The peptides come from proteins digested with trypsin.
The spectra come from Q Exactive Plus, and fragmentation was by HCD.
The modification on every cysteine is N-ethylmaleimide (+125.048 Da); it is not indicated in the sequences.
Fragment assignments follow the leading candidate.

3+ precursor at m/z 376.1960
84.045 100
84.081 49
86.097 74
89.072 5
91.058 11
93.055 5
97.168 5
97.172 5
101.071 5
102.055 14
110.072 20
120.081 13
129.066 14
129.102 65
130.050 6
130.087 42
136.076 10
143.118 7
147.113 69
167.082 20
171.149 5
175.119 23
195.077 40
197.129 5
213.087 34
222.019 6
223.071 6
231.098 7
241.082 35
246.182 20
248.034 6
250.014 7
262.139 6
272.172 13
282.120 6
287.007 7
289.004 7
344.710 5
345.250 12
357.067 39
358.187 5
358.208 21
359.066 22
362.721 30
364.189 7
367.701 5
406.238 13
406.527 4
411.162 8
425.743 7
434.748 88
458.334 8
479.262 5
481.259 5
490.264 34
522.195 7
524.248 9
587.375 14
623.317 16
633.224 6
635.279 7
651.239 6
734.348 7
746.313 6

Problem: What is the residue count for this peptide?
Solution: Length: 10 residues.

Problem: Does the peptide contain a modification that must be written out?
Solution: None to report.

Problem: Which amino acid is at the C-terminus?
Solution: Lysine, i.e. K.

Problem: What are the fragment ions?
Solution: {"imm E-H2O": 84.045, "y_8²⁺": 434.748, "imm L/I": 86.097, "y_1": 147.113, "y_1-H2O": 129.102, "imm K-NH3": 84.081, "y_1-NH3": 130.087, "b_2-H2O": 241.082, "y_9-H2O²⁺": 490.264, "y_6²⁺": 362.721, "imm H": 110.072, "y_2": 246.182, "a_1": 102.055, "y_5": 587.375, "y_7²⁺": 406.238, "y_3": 345.250, "internal EGSH": 411.162, "y_4": 458.334, "b_5-H2O": 522.195, "y_8-H2O²⁺": 425.743, "a_2": 231.098, "internal GSH": 282.120, "b_6-H2O": 651.239, "internal HELV": 479.262}

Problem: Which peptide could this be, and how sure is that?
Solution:
1. EEGSHELVVK, 0.99

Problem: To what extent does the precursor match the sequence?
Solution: Theoretical m/z 376.1961; mass error -0.4 ppm.

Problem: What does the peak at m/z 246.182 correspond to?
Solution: Peak m/z 246.182 -> y_2: the last 2 residues (VK), charge 1+.